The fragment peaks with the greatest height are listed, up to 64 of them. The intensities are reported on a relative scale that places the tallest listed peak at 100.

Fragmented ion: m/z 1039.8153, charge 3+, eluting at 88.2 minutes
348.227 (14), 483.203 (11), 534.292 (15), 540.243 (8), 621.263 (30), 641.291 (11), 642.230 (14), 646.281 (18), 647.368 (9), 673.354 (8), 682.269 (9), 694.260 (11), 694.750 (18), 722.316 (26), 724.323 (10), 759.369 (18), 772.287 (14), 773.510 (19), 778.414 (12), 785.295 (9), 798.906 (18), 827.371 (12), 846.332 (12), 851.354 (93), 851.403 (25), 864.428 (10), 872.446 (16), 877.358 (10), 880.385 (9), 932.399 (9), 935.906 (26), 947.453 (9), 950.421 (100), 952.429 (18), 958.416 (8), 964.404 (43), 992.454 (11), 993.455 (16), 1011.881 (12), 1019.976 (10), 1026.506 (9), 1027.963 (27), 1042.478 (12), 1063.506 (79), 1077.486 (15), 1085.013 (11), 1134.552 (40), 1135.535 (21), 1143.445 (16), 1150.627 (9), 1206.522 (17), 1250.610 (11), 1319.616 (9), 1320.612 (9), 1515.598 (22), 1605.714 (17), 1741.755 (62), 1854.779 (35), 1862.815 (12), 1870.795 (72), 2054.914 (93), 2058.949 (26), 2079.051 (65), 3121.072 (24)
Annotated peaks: 621.263 is y5; 722.316 is y6 +T; 851.354 is y7 +E; 950.421 is y8 +V; 1063.506 is y9 +I; 1134.552 is y10 +A; 534.292 is b5; 647.368 is b6 +I; 778.414 is b7 +M; 1026.506 is b9 +M[Oxidation]T; 1741.755 is b15; 1870.795 is b16 +E; 2054.914 is b18 +LA; 932.399 is y8-H2O
First choice: IISGYIMM[Oxidation]TGM[Oxidation]YYNAELAIVETEC[Carbamidomethyl]NAK, very likely
Modified residues: oxidation on M8, oxidation on M11 and carbamidomethylation on C24; Cleavages seen: 12 of 26; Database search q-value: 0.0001; Protein: Alpha-2-HS-glycoprotein-like (ahsg1, A0A674ANR5); Position in protein: 192-218; Residues the ladder does not order: I1-Y5, M8-T9, G10-A15, E23-K27
Probable second peptide in the scan: SLC[Carbamidomethyl]VDALIELSDENADWK, 2+, precursor 1039.49. Ions: 646.281 is b6; 759.369 is b7; 872.446 is b8; 964.404 is y8; 1077.486 is y9; 1206.522 is y10; 1319.616 is y11

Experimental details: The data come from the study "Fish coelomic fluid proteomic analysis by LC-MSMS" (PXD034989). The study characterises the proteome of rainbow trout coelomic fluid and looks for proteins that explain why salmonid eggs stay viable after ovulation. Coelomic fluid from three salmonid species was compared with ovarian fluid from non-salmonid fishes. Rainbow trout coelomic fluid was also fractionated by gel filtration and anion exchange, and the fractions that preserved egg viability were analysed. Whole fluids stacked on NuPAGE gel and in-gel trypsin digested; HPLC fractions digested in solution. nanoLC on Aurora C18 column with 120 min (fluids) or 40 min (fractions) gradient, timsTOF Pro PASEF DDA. The peptides come from proteins digested with trypsin. The data come from timsTOF Pro.